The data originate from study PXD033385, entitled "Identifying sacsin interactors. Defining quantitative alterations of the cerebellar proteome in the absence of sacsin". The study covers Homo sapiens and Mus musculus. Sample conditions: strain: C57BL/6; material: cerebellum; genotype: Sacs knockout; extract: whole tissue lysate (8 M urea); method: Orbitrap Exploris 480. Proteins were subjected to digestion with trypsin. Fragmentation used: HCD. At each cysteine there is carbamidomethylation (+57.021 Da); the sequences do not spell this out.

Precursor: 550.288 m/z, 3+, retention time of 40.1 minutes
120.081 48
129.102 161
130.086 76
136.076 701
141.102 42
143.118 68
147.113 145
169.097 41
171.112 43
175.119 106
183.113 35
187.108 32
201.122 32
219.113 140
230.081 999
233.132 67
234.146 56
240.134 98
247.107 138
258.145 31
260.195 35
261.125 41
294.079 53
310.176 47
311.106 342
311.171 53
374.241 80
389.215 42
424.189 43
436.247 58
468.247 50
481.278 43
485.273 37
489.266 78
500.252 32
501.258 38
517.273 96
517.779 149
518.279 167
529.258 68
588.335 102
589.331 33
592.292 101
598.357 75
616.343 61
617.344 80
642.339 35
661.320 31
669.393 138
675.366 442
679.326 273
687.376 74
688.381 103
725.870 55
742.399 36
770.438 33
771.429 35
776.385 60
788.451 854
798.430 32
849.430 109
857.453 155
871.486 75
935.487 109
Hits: {"KADIGIAMGISGSDVSK": "99%"}
Mods: none; Theoretical neutral mass: 1647.8502 Da; Share of listed intensity explained: 19%; Backbone bonds with an ion: 9 of 16
Peaks accounted for:
m/z 129.102: y1-H2O
m/z 130.086: y1-NH3
m/z 147.113: y1
m/z 183.113: b2-NH3
m/z 234.146: y2
m/z 468.247: b5-NH3
m/z 485.273: b5
m/z 592.292: y6
m/z 598.357: b6
m/z 661.320: y7-H2O
m/z 669.393: b7
m/z 679.326: y7
m/z 849.430: y9
m/z 857.453: b9
Another precursor seems to contribute: YM(ox)LSVDNLK (2+, m/z 549.78): y2 260.195, b2 311.106, y3 374.241, b3 424.189, y4 489.266, y5 588.335, y6 675.366, y7 788.451, y8 935.487